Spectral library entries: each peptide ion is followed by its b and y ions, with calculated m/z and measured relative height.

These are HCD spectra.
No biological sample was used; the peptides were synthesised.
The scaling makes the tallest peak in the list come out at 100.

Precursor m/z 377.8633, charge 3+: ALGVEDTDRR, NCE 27
166.11 = 5 y2++
175.12 = 4 y1
185.13 = 6 b2
242.15 = 1 b3
274.15 = 10 y4++
331.22 = 8 y2
331.66 = 3 y5++
396.19 = 5 y6++
445.72 = 4 y7++
474.23 = 100 y8++
530.77 = 10 y9++
547.29 = 1 y4
662.32 = 1 y5
791.36 = 3 y6

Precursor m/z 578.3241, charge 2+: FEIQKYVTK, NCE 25
147.11 = 23 y1
248.16 = 37 y2
277.12 = 100 b2
347.23 = 8 y3
383.73 = 1 y6++
390.20 = 14 b3
440.27 = 85 y7++
504.79 = 36 y8++
510.29 = 21 y4
518.26 = 10 b4
638.39 = 27 y5
646.36 = 5 b5
766.45 = 53 y6
809.42 = 10 b6
879.53 = 85 y7
908.49 = 23 b7
1008.57 = 8 y8
1009.54 = 17 b8

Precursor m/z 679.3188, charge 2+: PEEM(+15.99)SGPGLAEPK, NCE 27
147.11 = 5 y1
227.10 = 46 b2
244.17 = 100 y2
356.15 = 21 b3
373.21 = 11 y3
444.25 = 11 y4
501.75 = 3 y10++
503.18 = 15 b4
566.27 = 8 y11++
590.21 = 7 b5
711.40 = 20 y7
768.43 = 18 y8
855.46 = 27 y9
914.39 = 11 b9
985.43 = 9 b10
1002.49 = 15 y10
1114.47 = 35 b11
1131.54 = 29 y11
1260.58 = 12 y12